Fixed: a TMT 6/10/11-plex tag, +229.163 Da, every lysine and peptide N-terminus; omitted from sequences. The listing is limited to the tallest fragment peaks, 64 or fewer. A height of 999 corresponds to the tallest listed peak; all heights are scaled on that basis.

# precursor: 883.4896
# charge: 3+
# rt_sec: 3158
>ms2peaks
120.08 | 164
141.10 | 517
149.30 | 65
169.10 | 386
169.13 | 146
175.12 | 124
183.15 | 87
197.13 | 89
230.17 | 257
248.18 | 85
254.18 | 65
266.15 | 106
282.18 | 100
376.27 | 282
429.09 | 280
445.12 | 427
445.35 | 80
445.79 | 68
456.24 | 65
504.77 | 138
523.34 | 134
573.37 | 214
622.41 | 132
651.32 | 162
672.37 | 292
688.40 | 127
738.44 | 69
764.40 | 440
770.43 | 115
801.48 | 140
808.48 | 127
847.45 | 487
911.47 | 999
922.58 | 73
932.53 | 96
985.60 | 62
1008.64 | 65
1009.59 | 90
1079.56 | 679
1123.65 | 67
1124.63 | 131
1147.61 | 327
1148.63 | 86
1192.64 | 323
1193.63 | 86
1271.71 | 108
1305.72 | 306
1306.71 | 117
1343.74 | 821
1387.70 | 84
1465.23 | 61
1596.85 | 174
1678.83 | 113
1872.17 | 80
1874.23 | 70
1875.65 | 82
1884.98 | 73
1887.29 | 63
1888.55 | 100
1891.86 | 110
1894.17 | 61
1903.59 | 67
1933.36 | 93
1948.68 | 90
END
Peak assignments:
y1 +R	175.12
y5	573.37
y6 +D	688.40
y7 +I	801.48
y8 +M	932.53
y10 +SQ	1147.61
y12 +PV	1343.74
y12²⁺	672.37
b3 +YEE	651.32
b4 +L	764.40
b5 +F	911.47
b7 +PA	1079.56
b8 +I	1192.64
b9 +I	1305.72
internal-PA-CO	141.10
internal-PA	169.10
internal-PV-CO	169.13
internal-PV	197.13
internal-PAI	282.18
F immonium	120.08
whole tag	230.17
Leading candidate: YEELFPAIIPVSQMIDSVVLR
Match confidence: 90%
Alternative assignments: nothing close
PTMs: only the fixed ones | Elemental formula: C120[13C]4H199N26[15N]O34S | Precursor mass error: -1.1 ppm | Explained intensity: 57% | Bonds covered: 12 of 20 | Observed mass: 2647.447 Da | Order taken from the database: Y1-E3, P6-A7, P10-V11, S12-Q13, S17-L20

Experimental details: Protease: trypsin. For these spectra the fragmentation method was HCD.